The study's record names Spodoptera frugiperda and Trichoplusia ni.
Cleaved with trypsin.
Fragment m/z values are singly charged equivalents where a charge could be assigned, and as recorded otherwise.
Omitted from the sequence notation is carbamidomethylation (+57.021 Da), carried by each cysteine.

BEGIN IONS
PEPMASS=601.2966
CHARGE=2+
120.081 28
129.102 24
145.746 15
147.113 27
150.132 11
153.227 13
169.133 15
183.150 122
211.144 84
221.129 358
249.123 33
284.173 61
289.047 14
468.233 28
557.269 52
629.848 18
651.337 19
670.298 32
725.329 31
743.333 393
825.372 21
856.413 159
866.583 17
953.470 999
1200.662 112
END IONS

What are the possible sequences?
TFPLGEGSEHK (prob. 0.99)

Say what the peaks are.
147.11: y1
284.17: y2
557.27: y5
743.33: y7
856.41: y8
953.47: y9
249.12: b2
129.10: y1-H2O
725.33: y7-H2O
468.23: y9-H2O++
221.13: a2
183.15: internal PL-CO
211.14: internal PL
120.08: imm. F

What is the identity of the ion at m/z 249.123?
m/z 249.123 represents b2, namely the first 2 residues (TF), charge 1+.

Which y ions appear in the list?
y1, y2, y5, y7, y8 and y9.

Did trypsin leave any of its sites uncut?
There are none.

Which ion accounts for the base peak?
m/z 953.470 is labelled y9, which refers to the last 9 residues (PLGEGSEHK), charge 1+.